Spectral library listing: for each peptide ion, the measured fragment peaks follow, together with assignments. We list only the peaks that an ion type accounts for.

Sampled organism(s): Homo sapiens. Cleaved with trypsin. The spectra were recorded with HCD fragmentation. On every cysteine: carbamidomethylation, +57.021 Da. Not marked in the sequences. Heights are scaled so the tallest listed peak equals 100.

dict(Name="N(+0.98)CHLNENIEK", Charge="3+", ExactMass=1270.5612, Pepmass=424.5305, peaks=[(258.146, 100, "y2-H2O"), (276.157, 51, "y2"), (129.103, 45, "y1-H2O"), (147.113, 45, "y1"), (389.241, 43, "y3"), (503.285, 35, "y4"), (130.087, 33, "y1-NH3"), (859.454, 20, "y7"), (110.072, 17, "imm(H)"), (746.368, 15, "y6"), (486.258, 14, "y4-NH3"), (413.125, 14, "b3"), (632.328, 12, "y5"), (769.298, 11, "b6"), (526.211, 11, "b4"), (614.319, 10, "y5-H2O"), (615.308, 10, "y5-NH3"), (640.252, 9, "b5"), (396.098, 8, "b3-NH3"), (498.761, 8, "y8 2+"), (226.083, 8, "int NE-H2O"), (200.140, 8, "int LN-CO"), (244.094, 8, "int NE"), (228.135, 7, "int LN"), (883.338, 7, "b7"), (729.347, 6, "y6-NH3")])
Assignment confidence: 0.99